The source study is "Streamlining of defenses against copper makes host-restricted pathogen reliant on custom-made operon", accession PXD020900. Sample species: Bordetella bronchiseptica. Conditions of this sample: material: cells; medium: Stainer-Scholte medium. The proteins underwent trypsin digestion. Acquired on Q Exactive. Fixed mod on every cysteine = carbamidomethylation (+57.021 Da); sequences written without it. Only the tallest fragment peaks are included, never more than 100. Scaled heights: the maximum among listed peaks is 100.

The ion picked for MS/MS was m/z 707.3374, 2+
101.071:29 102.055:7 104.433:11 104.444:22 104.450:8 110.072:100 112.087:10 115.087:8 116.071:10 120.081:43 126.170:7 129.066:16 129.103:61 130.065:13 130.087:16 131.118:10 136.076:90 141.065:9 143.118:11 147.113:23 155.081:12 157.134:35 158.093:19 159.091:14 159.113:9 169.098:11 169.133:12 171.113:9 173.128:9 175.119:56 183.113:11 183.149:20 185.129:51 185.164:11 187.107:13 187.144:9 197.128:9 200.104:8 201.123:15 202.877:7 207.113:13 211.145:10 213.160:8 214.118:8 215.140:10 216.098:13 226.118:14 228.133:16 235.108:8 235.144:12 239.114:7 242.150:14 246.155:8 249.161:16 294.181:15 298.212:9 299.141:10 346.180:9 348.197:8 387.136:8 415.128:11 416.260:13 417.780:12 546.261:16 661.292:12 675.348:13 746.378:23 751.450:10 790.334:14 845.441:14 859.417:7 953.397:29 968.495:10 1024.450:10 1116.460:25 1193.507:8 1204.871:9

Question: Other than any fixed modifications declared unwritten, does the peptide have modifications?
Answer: No modifications to list.

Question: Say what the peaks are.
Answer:
m/z 175.12: y1
m/z 346.18: y3
m/z 546.26: y5
m/z 661.29: y6
m/z 790.33: y7
m/z 953.40: y8
m/z 1116.46: y9
m/z 185.13: b2
m/z 298.21: b3
m/z 158.09: y1-NH3
m/z 157.13: a2
m/z 102.06: immonium E
m/z 112.09: immonium R-NH3
m/z 136.08: immonium Y

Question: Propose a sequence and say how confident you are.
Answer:
1. IAIYYEDEAGNR 99%

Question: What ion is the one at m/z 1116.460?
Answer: At m/z 1116.460: y9, corresponding to the last 9 residues (YYEDEAGNR), charge 1+.